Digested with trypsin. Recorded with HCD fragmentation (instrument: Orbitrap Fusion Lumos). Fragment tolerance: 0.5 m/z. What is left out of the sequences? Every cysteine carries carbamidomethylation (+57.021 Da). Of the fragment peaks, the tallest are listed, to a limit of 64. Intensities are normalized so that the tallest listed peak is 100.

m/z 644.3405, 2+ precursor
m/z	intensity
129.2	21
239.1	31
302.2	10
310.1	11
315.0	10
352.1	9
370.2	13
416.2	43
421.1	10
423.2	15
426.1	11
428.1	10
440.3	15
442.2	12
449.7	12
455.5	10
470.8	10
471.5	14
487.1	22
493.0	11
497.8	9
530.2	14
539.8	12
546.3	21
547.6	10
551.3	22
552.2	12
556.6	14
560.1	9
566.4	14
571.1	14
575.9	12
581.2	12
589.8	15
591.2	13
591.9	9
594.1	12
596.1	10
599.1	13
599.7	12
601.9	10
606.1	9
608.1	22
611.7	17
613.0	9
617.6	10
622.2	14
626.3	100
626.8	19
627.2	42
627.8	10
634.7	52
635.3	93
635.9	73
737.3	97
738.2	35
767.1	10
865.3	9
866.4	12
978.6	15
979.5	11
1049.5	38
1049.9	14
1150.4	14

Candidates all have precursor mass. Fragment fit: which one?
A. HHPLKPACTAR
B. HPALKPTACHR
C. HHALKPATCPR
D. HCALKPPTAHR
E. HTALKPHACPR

The answer is E, HTALKPHACPR. The counts of b and y ions that match are 4 for A, 3 for B, 4 for C, 3 for D and 10 for E.

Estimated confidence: probable, 95%
Annotation: 737.3 y6, 865.3 y7, 978.6 y8, 1049.5 y9, 575.9 y10(2+), 239.1 b2, 310.1 b3, 423.2 b4, 551.3 b5, 635.3 precursor-18(2+), 738.2 y6 M+1, 979.5 y8 M+1